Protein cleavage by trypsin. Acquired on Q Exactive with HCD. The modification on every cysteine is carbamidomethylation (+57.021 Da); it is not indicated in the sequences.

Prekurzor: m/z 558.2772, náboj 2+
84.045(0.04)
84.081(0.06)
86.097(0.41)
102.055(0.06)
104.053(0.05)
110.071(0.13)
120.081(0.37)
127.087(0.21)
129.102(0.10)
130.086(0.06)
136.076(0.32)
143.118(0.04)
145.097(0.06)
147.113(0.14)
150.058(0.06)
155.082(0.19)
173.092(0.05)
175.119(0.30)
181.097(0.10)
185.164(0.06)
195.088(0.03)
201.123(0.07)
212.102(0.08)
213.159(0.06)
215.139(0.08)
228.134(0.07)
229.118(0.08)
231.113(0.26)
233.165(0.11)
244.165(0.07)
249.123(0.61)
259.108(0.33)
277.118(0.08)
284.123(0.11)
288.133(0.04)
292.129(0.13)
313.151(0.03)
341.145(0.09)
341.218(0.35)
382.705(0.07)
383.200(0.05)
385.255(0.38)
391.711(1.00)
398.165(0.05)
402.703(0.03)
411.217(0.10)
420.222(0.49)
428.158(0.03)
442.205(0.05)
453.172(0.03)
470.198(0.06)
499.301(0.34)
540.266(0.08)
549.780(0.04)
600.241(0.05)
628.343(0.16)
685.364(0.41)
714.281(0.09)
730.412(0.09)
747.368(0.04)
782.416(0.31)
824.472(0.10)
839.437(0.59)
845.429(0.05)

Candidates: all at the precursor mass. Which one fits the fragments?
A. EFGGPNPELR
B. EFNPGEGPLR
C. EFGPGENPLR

Selected: C, EFGPGENPLR. Tally of matched b and y ions: 7 for A, 6 for B and 10 for C.

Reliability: almost certain
Peak annotations:
imm. E-H2O 84.045
imm. L/I 86.097
a1 102.055
imm. F 120.081
internal-GP-CO 127.087
internal-GP 155.082
y1 175.119
internal-NP 212.102
a2 249.123
b2-H2O 259.108
b2 277.118
internal-PGE 284.123
internal-ENP 341.145
y7-H2O²⁺ 382.705
y7-NH3²⁺ 383.200
y3 385.255
y7²⁺ 391.711
internal-PGEN 398.165
y8-H2O²⁺ 411.217
y8²⁺ 420.222
b5-H2O 470.198
y4 499.301
y5 628.343
y6 685.364
y7 782.416
y8 839.437